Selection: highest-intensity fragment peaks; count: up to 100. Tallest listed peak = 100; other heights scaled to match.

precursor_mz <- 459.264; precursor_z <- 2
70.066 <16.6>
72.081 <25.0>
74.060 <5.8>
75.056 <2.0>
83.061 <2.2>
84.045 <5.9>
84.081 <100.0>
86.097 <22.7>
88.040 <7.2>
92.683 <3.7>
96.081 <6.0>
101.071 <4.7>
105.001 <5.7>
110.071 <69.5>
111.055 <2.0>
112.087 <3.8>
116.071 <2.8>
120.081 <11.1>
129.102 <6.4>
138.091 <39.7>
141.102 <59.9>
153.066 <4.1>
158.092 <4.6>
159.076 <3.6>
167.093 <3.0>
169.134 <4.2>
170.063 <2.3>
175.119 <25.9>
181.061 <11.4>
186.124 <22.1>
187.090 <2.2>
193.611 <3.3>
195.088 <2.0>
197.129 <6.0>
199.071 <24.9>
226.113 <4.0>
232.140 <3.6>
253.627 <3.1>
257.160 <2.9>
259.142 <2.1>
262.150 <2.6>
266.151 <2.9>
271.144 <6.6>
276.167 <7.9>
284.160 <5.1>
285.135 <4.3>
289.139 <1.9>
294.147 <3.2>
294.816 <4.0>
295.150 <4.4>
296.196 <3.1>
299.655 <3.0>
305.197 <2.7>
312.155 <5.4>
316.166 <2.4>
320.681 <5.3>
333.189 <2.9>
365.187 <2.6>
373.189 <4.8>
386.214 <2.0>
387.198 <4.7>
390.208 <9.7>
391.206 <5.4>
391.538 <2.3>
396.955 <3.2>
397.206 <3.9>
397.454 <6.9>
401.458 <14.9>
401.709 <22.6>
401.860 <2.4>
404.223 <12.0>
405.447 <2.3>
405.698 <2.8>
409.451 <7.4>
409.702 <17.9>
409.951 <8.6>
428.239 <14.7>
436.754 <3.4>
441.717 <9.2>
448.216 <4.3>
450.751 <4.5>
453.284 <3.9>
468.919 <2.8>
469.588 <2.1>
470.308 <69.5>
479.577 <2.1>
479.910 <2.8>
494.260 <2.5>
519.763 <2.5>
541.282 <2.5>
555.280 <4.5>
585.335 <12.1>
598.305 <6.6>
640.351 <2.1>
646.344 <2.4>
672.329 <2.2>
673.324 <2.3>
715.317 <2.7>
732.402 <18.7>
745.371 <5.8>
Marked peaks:
mz,ion
175.119,y1 +R
470.308,y4 +PVV
585.335,y5 +D
732.402,y6 +F
333.189,b2 +K[+57.0215]F
448.216,b3 +D
158.092,y1-NH3
257.160,y2-NH3
453.284,y4-NH3
316.166,b2-NH3
305.197,a2
450.751,prec-NH3^2
296.196,PVV internal
312.155,DPV internal
70.066,imm P
72.081,imm V
88.040,imm D
112.087,imm R-NH3
120.081,imm F
Sequence: K[+57.0215]FDPVVR
Probability correct: 0.45
Runners-up: [+57.0215]-KFDPVVR [0.30]; something unlisted [0.25]
Too few site-determining ions to place the modification firmly.

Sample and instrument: Recorded for this sample: method: data-dependent acquisition. Digest: trypsin. Fragmentation used: HCD.